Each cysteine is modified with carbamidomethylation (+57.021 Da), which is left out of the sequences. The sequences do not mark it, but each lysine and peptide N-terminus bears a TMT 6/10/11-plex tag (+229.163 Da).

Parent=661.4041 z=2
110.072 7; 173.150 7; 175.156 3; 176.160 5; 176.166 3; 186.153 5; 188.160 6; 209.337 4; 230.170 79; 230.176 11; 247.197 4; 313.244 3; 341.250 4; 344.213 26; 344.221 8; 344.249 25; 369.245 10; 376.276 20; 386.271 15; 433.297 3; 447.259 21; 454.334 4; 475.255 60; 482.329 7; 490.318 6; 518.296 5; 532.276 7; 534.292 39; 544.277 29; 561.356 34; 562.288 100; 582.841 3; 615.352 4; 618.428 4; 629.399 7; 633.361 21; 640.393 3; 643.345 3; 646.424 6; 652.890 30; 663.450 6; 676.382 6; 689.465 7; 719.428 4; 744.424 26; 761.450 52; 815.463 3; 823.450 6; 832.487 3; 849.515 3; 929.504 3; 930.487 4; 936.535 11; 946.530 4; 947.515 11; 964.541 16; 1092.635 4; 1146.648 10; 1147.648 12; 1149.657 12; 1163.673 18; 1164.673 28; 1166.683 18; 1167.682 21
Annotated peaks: 230.170 = cleaved tag; 761.450 = b4; 561.356 = y3; 652.890 = precursor-NH3++; 744.424 = b4-NH3; 376.276 = y1; 386.271 = b1; 936.535 = y6; 629.399 = b3-NH3; 482.329 = b2-NH3; 823.450 = y5; 646.424 = b3; 676.382 = y4; 490.318 = y2; 946.530 = b6; 618.428 = a3; 815.463 = b5-NH3; 929.504 = b6-NH3; 832.487 = b5
Top candidate: RLFDANK
P(correct): 99%
Close rivals: none in contention
Monoisotopic mass: 1320.7920 Da; Error: +1.3 ppm; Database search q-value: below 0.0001; Order taken from the database: none

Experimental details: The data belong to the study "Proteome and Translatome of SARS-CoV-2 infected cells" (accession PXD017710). The sample comes from Homo sapiens. The sample: run type: fraction series; material: cells; fraction: 7. The proteins had been digested by trypsin. Mass spectrometer Q Exactive HF, fragmentation HCD.